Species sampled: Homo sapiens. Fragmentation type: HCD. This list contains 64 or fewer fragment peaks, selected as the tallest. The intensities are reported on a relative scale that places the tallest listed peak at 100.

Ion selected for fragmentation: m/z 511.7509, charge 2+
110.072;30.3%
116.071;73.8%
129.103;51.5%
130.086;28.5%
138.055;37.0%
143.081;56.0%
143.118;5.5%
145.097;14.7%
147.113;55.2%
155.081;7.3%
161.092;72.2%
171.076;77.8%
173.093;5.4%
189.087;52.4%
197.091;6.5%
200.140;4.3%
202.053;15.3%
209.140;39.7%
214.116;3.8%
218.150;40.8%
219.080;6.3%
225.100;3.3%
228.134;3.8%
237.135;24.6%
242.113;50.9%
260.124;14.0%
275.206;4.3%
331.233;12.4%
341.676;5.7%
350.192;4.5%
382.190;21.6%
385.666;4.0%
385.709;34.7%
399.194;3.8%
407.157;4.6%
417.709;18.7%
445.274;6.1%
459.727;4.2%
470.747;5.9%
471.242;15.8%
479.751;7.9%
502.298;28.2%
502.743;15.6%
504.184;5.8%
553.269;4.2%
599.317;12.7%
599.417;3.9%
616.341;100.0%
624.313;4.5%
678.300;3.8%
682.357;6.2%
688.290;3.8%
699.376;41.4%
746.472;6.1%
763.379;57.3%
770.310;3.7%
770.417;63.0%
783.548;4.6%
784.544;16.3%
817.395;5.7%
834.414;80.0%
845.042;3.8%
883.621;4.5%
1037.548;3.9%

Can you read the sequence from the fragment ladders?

The neutral mass is 1021.487 Da for the 2+ precursor at m/z 511.7509.

In the y series, reading runs from the C-terminus and begins at water plus a proton (19.018):
y1 147.113: +128.095 = K
y2 218.150: +71.037 = A
y3 331.233: +113.083 = L/I
y4 445.274: +114.041 = N
y5 502.298: +57.024 = G
y6 616.341: +114.043 = N
y7 763.379: +147.038 = M(+15.99)
y8 834.414: +71.035 = A
Spacing between the final y ion and MH+: 188.08 = tentatively G + M, or S + T, order unknown

b ions in order from the N-terminus, measured from a proton (1.007):
b2 189.087: +188.080 = tentatively G + M, or S + T, order unknown
b3 260.124: +71.037 = A
b4 407.157: +147.033 = M(+15.99)

Sequence with mass gaps: [188.080 Da]AM(+15.99)NGNLAK. Leu and Ile weigh the same, so both are written L.

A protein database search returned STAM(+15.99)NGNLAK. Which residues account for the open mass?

ST weighs 188.080, for the gap of 188.080.
Total: 1021.486 Da calculated, 1021.487 Da from the precursor.

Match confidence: very strong, 99%
Interpreted peaks: y6 616.341; y8 834.414; b2-H2O 171.076; a2 161.092; y8-CH4SO 770.417; y7 763.379; y1 147.113; b2 189.087; y1-H2O 129.103; b3-H2O 242.113; y7-CH4SO 699.376; y2 218.150; y8-CH4SO++ 385.709; y1-NH3 130.086; y5 502.298; y7++ 382.190; y8++ 417.709; precursor-H2O++ 502.743; internal TA-CO 145.097; b3 260.124; y6-NH3 599.317; y3 331.233; precursor-CH4SO++ 479.751; internal TA-H2O 155.081; internal AM(+15.99) 219.080; y4 445.274; internal TA 173.093; b4 407.157; y7-CH4SO++ 350.192; y2-H2O 200.140; internal NL 228.134